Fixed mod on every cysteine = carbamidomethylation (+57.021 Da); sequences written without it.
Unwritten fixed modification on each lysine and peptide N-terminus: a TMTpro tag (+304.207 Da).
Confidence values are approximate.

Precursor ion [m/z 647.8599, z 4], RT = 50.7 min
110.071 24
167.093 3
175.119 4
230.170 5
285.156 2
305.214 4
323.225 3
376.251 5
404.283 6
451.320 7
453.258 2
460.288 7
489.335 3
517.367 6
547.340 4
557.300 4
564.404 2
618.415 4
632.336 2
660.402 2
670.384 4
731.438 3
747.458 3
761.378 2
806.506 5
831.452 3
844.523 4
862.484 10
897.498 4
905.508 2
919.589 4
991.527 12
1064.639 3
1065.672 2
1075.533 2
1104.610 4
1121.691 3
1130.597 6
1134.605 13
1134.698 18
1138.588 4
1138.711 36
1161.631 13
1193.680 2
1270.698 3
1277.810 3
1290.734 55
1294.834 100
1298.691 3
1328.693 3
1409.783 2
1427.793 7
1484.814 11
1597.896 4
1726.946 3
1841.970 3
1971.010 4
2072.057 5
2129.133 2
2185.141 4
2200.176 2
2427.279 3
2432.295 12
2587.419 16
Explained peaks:
m/z 1290.734: y9
m/z 110.071: imm H
m/z 1161.631: b8
m/z 991.527: b6
m/z 1484.814: y11
m/z 862.484: b5
m/z 1427.793: y10
m/z 460.288: y4
m/z 517.367: b2
m/z 404.283: b1
m/z 2072.057: y16
m/z 1104.610: b7
m/z 2185.141: y17
m/z 1971.010: y15
m/z 1597.896: y12
m/z 175.119: y1
m/z 618.415: b3
m/z 557.300: y5-H2O
m/z 305.214: tag ion
m/z 1841.970: y14
m/z 1270.698: a9
m/z 1726.946: y13
m/z 831.452: internal PEKGD
m/z 747.458: b4
m/z 1064.639: y7
m/z 1298.691: b9
m/z 1193.680: y8
m/z 632.336: y6
m/z 1409.783: y10-H2O
m/z 2200.176: b15
m/z 2129.133: b14
Ranking: {"VLTEDELGHPEKGDAITR": "very high, 99%"}
Error: +0.1 ppm
Bonds covered: 15 of 17
Neutral mass: 2587.410 Da

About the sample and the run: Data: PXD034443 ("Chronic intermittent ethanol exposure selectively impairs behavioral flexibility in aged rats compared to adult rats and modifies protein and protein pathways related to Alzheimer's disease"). Sample species: Rattus norvegicus. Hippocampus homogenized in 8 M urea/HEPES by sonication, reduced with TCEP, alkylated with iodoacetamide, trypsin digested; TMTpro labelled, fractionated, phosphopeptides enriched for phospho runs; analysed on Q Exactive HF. Conditions of this sample: material: hippocampus; time: young adult (8 weeks old at start); tmt mix: ethanol gavage and water gavage rats; fraction: 18. Digest: trypsin. MS/MS acquired on Q Exactive HF.